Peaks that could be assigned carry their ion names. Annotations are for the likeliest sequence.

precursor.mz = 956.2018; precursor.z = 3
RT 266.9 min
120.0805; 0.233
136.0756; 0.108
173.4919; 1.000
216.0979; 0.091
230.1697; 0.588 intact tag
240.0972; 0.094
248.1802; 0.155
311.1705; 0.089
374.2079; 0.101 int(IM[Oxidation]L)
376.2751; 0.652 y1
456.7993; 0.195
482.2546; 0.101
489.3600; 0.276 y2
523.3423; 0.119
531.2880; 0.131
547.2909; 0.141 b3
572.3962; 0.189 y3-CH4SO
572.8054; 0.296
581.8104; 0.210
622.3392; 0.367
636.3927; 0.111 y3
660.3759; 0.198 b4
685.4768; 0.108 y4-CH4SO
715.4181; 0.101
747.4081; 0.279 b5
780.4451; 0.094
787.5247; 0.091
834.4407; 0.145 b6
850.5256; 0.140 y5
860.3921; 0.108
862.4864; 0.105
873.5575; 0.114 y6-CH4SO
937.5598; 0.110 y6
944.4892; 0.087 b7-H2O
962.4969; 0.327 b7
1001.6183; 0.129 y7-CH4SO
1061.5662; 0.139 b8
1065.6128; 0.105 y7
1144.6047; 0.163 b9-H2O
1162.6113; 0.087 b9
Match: [TMT6plex]-TSELSSQVTVVAEQLQSTIM[Oxidation]LK[TMT6plex] (prob. 99%)
Molecular formula: C118[13C]8H218N28[15N]2O42S; Calculated mass: 2865.5775 Da; Neutral mass: 2865.584 Da; Residues whose order the peaks leave open: T1-E3, V10-L15, T18-I19

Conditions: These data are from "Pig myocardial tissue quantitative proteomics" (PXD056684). In terms of species, the sample is from Sus scrofa domesticus. Sample details: strain: Large White; material: myocardial tissue. Protease: trypsin. Measured on Orbitrap Fusion (HCD).